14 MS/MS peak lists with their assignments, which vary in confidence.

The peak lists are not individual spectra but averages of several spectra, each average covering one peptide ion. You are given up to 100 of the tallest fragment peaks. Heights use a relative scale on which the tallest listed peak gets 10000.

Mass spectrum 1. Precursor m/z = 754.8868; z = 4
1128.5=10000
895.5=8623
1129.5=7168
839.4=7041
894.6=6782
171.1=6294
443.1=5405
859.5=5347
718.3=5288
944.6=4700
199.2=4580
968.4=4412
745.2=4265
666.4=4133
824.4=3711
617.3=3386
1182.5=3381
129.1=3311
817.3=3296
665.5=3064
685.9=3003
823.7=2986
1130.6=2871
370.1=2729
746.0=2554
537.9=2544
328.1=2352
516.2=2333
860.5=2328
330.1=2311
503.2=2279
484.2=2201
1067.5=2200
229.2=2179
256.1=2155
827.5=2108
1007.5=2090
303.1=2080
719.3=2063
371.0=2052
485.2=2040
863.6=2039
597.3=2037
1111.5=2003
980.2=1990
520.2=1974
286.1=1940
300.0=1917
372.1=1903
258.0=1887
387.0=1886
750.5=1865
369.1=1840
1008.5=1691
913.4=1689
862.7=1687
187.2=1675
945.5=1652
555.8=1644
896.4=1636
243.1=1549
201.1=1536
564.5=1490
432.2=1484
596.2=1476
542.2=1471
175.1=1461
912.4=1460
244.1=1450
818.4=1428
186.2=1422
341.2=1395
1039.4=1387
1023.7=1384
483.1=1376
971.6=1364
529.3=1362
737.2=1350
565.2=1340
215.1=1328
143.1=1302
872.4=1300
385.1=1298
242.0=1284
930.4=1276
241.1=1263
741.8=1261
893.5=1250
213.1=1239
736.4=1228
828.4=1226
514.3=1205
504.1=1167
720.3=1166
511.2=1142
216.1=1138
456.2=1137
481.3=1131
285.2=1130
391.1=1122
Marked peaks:
y1+ +R	175.1
y3+ +GA	303.1
y4+ +E	432.2
y5+ +A	503.2
y6+ +N	617.3
y7+ +T	718.3
y8+ +V	817.3
y9+ +I	930.4
y11+ +PT	1128.5
y17++	859.5
y19++ +VA	944.6
y20++ +A	980.2
y21++ +S	1023.7
y24++ +TTN[Deamidated]	1182.5
b2+ +VV	199.2
b3+ +G	256.1
b4+ +I	369.1
b5+ +D	484.2
b6+ +L	597.3
b15++	685.9
y3-NH3+	286.1
y9-H2O+	912.4
y9-NH3+	913.4
a2+	171.1
a4+	341.2
a5+	456.2
b12-H2O+ or y11-NH3+	1111.5
y7+ isotope	719.3
y8+ isotope	818.4
Best candidate: VVGIDLGTTN[Deamidated]SAVAAM[Oxidation]EGGKPTIVTNAEGAR
Reliability: secure, 99%
Other candidates: n/a

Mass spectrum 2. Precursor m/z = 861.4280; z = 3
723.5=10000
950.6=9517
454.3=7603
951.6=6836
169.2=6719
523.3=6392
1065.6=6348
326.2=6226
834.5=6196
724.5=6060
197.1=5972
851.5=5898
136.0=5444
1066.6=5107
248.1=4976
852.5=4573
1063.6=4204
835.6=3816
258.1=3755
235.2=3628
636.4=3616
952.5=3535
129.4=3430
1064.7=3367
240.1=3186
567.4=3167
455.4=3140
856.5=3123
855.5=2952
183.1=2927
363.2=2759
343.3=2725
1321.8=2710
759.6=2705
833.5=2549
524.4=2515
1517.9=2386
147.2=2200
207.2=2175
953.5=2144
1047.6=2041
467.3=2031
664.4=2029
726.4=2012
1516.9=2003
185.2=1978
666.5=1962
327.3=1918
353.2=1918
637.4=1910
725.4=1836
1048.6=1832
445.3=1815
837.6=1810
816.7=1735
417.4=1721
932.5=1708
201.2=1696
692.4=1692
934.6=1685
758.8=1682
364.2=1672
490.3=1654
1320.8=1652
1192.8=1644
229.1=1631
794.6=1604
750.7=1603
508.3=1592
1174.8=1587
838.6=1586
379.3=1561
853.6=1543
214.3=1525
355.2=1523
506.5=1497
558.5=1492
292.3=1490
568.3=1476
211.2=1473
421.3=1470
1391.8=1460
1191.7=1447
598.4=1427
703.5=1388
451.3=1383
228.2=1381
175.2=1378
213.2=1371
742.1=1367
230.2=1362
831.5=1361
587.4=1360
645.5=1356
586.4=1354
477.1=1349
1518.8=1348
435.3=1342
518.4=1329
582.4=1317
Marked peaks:
y1+ +K	147.2
y2+ +T	248.1
y3+ +D	363.2
y4+ +C[Carbamidomethyl]	523.3
y5+ +L	636.4
y6+ +S	723.5
y7+ +Q	851.5
y8+ +V	950.6
y9+ +L	1063.6
y10+ +Q	1191.7
y11+ +E	1320.8
y13+ +PV	1516.9
y13++	758.8
y20++	1174.8
b2+ +YA	235.2
b4+ +LS	435.3
b5+ +Y	598.4
b7+ +Q[Deamidated]E	856.5
b12+	1391.8
y7-H2O+	833.5
y7-NH3+	834.5
y8-H2O+	932.5
b4-H2O+	417.4
a2+	207.2
y4+ isotope	524.4
y5+ isotope	637.4
y6+ isotope	724.5
y7-NH3+ isotope	835.6
y8+ isotope	951.6
y9+ isotope	1064.7
Best candidate: YALSYQ[Deamidated]EPIPVEQLVQSLC[Carbamidomethyl]DTK
Reliability: uncertain, 50%
Other candidates: YALSYQEPIPVEQ[Deamidated]LVQSLC[Carbamidomethyl]DTK (uncertain, 45%)

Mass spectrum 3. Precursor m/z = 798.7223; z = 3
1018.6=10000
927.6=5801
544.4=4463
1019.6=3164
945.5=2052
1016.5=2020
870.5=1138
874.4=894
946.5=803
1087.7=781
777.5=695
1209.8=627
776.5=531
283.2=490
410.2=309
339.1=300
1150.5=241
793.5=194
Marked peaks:
y9+	1018.6
b9+	874.4
b10+ +A	945.5
b11+ +A	1016.5
b12+ +A	1087.7
b12++	544.4
b9-H3PO4+	776.5
b10-H2O+	927.6
b10+ isotope	946.5
y9+ isotope	1019.6
Best candidate: VPVAS[Phospho]PTAAAAAAAM[Oxidation]PSFLTNPSR
Reliability: uncertain, 55%
Other candidates: n/a

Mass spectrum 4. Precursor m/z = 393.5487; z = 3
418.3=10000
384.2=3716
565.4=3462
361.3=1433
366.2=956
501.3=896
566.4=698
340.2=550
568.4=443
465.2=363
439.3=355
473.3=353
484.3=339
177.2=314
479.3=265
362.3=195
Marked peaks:
y3+ +VSR	361.3
y4+ +G	418.3
y5+ +F	565.4
b4+	501.3
b3-H2O+	384.2
a4+	473.3
y3+ isotope	362.3
y5+ isotope	566.4
Best candidate: YHTVLFGVSR
Reliability: secure, 99%
Other candidates: n/a

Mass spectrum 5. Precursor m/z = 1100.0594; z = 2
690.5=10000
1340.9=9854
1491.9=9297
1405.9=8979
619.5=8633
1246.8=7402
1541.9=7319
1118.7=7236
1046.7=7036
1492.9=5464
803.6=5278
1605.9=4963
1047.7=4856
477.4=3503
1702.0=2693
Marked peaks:
y5+	619.5
y6+ +A	690.5
y7+ +L	803.6
y9+ +NE	1046.7
y11+ +EA	1246.8
y14+ +SGT	1491.9
y15+ +N	1605.9
y9+ isotope	1047.7
y14+ isotope	1492.9
Best candidate: VVFFTNSGTEANELALM[Oxidation]IAR
Reliability: probable, 90%
Other candidates: n/a

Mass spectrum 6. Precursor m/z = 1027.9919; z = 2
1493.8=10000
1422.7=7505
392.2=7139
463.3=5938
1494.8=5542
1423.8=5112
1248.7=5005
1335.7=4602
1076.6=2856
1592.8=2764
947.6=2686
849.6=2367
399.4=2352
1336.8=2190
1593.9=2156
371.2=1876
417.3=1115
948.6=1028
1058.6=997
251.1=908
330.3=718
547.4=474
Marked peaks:
y9+	947.6
y10+ +E	1076.6
y12+ +GD	1248.7
y13+ +S	1335.7
y14+ +S	1422.7
y15+ +A	1493.8
y16+ +V	1592.8
b3+ +YDL	392.2
b4+ +A	463.3
y10-H2O+	1058.6
a2+	251.1
y9+ isotope	948.6
y13+ isotope	1336.8
y14+ isotope	1423.8
y15+ isotope	1494.8
y16+ isotope	1593.9
Best candidate: YDLAVASSGDEVTLDTGVDK
Reliability: probable, 90%
Other candidates: n/a

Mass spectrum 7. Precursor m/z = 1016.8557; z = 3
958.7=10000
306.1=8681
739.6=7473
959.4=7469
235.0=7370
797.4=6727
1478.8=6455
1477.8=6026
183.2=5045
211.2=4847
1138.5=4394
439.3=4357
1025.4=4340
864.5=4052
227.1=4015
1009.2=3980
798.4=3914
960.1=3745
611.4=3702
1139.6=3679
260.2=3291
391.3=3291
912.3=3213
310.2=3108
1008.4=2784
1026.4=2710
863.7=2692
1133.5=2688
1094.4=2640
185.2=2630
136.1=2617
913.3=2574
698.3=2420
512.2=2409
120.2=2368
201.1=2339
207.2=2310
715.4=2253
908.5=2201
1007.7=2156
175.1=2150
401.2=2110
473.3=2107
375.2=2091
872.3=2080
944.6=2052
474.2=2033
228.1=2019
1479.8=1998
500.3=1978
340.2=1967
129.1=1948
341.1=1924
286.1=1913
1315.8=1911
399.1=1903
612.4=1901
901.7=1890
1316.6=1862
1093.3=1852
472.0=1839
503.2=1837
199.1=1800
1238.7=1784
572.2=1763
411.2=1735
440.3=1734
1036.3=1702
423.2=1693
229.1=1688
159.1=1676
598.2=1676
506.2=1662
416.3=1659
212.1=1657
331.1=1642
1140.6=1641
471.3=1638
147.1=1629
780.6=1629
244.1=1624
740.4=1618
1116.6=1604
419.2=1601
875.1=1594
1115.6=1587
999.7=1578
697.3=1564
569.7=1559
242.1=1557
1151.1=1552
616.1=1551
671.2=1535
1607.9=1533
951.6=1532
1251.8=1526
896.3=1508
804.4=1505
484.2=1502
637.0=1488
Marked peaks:
y1+ +R	175.1
y4+ +GIE	474.2
y5+ +H	611.4
y6+ +E	740.4
y7+ +G	797.4
y8+ +D	912.3
y9+ +L	1025.4
y10+ +L	1138.5
y13+ +PEI	1477.8
y13++	739.6
y17++	958.7
y20++ +GLV	1093.3
y21++ +N[Deamidated]	1151.1
y24++ +SQD	1315.8
b2+ +YA	235.0
b3+ +A	306.1
b4+ +I	419.2
b5+ +S	506.2
b11+	1133.5
b25++	1316.6
y2-H2O+	286.1
b4-H2O+	401.2
a2+	207.2
y7++ or y3-H2O+	399.1
y9-NH3+ or y18++	1008.4
Imm-Y	136.1
y5+ isotope	612.4
y7+ isotope	798.4
y9+ isotope	1026.4
y10+ isotope	1139.6
y13+ isotope	1478.8
Best candidate: YAAISQDN[Deamidated]GLVPIVEPEILLDGEHGIER
Reliability: probable, 95%
Other candidates: n/a

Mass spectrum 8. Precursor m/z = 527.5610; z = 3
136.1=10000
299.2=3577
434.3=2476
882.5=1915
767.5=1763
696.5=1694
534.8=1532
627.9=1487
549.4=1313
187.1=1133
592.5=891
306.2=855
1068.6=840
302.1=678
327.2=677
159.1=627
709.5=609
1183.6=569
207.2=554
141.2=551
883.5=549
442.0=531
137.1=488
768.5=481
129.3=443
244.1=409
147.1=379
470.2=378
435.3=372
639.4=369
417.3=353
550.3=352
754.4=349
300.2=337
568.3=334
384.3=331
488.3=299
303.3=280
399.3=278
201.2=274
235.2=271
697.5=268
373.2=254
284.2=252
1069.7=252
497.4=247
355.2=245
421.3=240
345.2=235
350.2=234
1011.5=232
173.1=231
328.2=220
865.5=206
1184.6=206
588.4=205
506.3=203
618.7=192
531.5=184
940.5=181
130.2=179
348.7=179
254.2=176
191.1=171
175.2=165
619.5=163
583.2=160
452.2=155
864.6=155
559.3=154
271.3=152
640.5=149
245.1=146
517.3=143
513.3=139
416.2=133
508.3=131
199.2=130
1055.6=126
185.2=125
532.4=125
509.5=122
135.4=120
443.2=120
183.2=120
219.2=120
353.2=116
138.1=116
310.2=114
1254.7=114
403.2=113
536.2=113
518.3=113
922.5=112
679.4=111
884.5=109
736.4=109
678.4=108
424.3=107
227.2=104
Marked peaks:
y1+ +K	147.1
y3+ +MR	434.3
y4+ +D	549.4
y5+ +F	696.5
y6+ +A	767.5
y6++	384.3
y7+ +D	882.5
y7++	442.0
y8+ +E	1011.5
y8++	506.3
y9+ +G	1068.6
y9++	534.8
y10+ +D	1183.6
y10++	592.5
y11++ +A	627.9
b2+ +YY	327.2
y3-NH3+	417.3
a2+	299.2
Imm-Y	136.1
y3+ isotope	435.3
y4+ isotope	550.3
y5+ isotope	697.5
y6+ isotope	768.5
y7+ isotope	883.5
y9+ isotope	1069.7
y10+ isotope	1184.6
Best candidate: YYADGEDAFDMRK
Reliability: secure, 99%
Other candidates: n/a

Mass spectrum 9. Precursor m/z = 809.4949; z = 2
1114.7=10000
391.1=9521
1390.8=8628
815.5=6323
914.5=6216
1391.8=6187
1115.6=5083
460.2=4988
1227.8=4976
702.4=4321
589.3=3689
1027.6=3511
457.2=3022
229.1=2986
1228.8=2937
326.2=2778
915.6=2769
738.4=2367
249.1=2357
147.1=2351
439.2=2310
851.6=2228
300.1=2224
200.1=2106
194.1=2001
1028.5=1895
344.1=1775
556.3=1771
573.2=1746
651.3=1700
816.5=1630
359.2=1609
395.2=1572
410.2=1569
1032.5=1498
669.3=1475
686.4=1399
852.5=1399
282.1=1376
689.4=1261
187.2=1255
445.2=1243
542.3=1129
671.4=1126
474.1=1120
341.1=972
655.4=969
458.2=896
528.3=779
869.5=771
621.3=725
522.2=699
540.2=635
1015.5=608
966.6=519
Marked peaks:
y1+ +K	147.1
y3+ +IV	359.2
y4+ +T	460.2
y5+ +E	589.3
y6+ +L	702.4
y7+ +L	815.5
y8+ +V	914.5
y9+ +L	1027.6
y10+ +S	1114.7
y11+ +L	1227.8
y12+ +Y	1390.8
b3+ +VQY	391.1
y2-NH3+	229.1
y3-H2O+	341.1
b5-H2O+	573.2
b6-H2O+	686.4
a2+	200.1
y7+ isotope	816.5
y8+ isotope	915.6
y9+ isotope	1028.5
y10+ isotope	1115.6
y11+ isotope	1228.8
y12+ isotope	1391.8
Best candidate: VQYLSLVLLETIVK
Reliability: secure, 99%
Other candidates: n/a

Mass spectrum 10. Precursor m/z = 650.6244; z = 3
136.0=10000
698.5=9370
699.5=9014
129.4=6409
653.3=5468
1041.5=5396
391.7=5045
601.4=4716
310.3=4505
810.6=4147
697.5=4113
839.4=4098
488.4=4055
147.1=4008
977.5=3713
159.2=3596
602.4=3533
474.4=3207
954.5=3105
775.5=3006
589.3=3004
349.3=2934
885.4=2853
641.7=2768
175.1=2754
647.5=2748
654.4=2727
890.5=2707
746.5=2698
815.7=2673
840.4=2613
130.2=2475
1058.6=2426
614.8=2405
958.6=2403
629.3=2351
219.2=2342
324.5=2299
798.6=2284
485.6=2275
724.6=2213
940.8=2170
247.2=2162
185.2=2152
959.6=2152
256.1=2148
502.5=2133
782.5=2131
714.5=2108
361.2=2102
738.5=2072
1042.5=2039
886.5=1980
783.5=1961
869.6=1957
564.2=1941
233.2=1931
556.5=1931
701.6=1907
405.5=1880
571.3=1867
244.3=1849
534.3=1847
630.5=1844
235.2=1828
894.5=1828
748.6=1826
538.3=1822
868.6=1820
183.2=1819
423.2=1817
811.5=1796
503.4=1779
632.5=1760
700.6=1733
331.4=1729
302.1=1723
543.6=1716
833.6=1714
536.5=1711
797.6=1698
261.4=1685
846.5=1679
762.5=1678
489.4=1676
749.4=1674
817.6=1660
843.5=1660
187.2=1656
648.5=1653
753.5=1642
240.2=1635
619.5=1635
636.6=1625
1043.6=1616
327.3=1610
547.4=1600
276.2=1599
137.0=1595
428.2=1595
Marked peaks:
y1+ +K	147.1
y2+ +E	276.2
y3+ +M[Oxidation]	423.2
y4+ +D	538.3
y5+ +D	653.3
y6+ +W	839.4
y7+ +N[Deamidated]	954.5
y8+ +S	1041.5
y12++	724.6
b6+	697.5
b6++	349.3
b7+ +I	810.6
b10++ +VSN[Deamidated]	556.5
a2+	233.2
a7+	782.5
Imm-W	159.2
y5+ isotope	654.4
b7+ isotope	811.5
y6+ isotope	840.4
y8+ isotope	1042.5
Best candidate: YPIEHGIVSN[Deamidated]WDDM[Oxidation]EK
Reliability: secure, 99%
Other candidates: n/a

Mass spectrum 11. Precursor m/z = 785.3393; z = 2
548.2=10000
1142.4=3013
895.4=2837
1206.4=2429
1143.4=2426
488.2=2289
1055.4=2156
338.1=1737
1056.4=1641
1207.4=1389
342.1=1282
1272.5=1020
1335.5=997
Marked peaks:
y2+ +YR	338.1
y4+ +PI	548.2
y9+	1206.4
y10+ +E	1335.5
y9+ isotope	1207.4
Best candidate: YAESC[Carbamidomethyl]M[Oxidation]YTPIYR
Reliability: probable, 90%
Other candidates: n/a

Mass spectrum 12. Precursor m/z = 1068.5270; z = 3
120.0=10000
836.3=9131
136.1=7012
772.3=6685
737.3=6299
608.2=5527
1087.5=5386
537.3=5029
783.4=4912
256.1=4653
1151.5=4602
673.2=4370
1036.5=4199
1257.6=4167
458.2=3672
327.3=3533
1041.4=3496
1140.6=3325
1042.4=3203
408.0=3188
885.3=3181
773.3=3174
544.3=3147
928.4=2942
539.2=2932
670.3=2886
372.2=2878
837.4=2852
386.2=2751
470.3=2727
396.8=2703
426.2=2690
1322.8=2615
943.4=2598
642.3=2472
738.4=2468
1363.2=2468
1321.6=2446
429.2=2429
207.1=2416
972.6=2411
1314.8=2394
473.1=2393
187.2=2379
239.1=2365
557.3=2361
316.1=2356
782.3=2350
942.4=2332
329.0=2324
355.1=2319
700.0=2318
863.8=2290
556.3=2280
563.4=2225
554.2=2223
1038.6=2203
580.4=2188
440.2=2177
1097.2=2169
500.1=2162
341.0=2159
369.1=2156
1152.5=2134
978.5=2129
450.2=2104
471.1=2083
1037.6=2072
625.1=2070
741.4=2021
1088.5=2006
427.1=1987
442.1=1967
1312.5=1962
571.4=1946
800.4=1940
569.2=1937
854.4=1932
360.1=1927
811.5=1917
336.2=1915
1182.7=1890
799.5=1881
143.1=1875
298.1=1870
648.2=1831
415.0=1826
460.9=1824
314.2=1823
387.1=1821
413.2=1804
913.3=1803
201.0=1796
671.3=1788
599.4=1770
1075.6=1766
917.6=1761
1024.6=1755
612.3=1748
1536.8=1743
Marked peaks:
y3+ +QM[Oxidation]R	450.2
y4+ +S	537.3
y5+ +A	608.2
y6+ +E	737.3
y7+ +V	836.3
y9+ +SI	1036.5
y10+ +D	1151.5
y12+ +GI	1321.6
y14++ +DY	800.4
b2+ +VS	187.2
b6+	557.3
b7+ +L	670.3
b8+ +E	799.5
b9+ +E	928.4
b10+ +L	1041.4
b11+ +V	1140.6
b5-H2O+	426.2
b20-H2O++	1075.6
Imm-Y	136.1
y7+ isotope	837.4
y9+ isotope	1037.6
y10+ isotope	1152.5
Best candidate: VSGSLLLEELVTAYEDYGIDSIVEASQM[Oxidation]R
Reliability: secure, 99%
Other candidates: n/a

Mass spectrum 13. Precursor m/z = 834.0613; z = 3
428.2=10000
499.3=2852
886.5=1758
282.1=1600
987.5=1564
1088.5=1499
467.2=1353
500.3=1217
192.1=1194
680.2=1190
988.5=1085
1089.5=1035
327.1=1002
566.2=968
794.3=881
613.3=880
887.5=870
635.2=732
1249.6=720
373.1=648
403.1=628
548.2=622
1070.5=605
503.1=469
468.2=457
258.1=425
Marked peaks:
y4+	428.2
y5+ +A	499.3
y8+ +NC[Carbamidomethyl]L	886.5
y9+ +T	987.5
y10+ +T	1088.5
b4+	467.2
b5+ +V	566.2
b7+ +N[Deamidated]I	794.3
y10-H2O+	1070.5
b5-H2O+	548.2
b4+ isotope	468.2
y5+ isotope	500.3
y8+ isotope	887.5
y9+ isotope	988.5
y10+ isotope	1089.5
Best candidate: YTSDVN[Deamidated]IVSNASC[Carbamidomethyl]TTNC[Carbamidomethyl]LAPLAK
Reliability: uncertain, 40%
Other candidates: YTSDVNIVSN[Deamidated]ASC[Carbamidomethyl]TTNC[Carbamidomethyl]LAPLAK (uncertain, 40%); YTSDVNIVSNASC[Carbamidomethyl]TTN[Deamidated]C[Carbamidomethyl]LAPLAK (outside chance, 10%)

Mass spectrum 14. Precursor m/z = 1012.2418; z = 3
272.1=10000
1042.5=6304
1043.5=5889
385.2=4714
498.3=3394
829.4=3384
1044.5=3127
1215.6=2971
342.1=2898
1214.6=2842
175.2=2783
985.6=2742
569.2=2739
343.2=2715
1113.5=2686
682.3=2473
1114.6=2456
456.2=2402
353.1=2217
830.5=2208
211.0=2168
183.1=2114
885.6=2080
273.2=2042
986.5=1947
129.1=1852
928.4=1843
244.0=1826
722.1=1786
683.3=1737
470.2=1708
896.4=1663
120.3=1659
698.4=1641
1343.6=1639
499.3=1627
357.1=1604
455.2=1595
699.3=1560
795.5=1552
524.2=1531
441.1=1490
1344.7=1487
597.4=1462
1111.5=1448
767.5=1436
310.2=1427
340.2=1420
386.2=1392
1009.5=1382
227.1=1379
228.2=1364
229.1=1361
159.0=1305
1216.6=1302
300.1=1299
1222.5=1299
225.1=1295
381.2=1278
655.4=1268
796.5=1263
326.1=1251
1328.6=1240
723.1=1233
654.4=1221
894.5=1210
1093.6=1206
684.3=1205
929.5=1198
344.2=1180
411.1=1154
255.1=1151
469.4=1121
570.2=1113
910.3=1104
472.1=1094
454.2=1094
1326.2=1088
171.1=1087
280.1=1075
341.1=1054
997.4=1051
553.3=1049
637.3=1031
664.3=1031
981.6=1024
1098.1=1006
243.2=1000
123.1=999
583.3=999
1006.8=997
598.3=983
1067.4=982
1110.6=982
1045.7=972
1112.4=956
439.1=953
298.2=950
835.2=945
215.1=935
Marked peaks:
y1+ +R	175.2
y2+ +P	272.1
y3+ +I	385.2
y4+ +L	498.3
y5+ +V	597.4
y6+ +T	698.4
y7+ +M	829.4
y8+ +V	928.4
y9+ +G	985.6
y10+ +G	1042.5
y11+ +A	1113.5
y12+ +T	1214.6
y13+ +E	1343.6
b10+	1111.5
y2-NH3+	255.1
b2-H2O+	211.0
b3-H2O+	326.1
b10-H2O+	1093.6
a6+	655.4
y3+ isotope	386.2
y7+ isotope	830.5
y8+ isotope	929.5
y9+ isotope	986.5
b10+ isotope	1112.4
y13+ isotope	1344.7
Best candidate: VQ[Deamidated]DLLLLDVTPLSLGLETAGGVMTVLIPR
Reliability: secure, 99%
Other candidates: n/a

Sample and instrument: The material is from Zea mays. Acquired with HCD fragmentation. Low-resolution MS/MS; allow 0.5 m/z on fragment masses.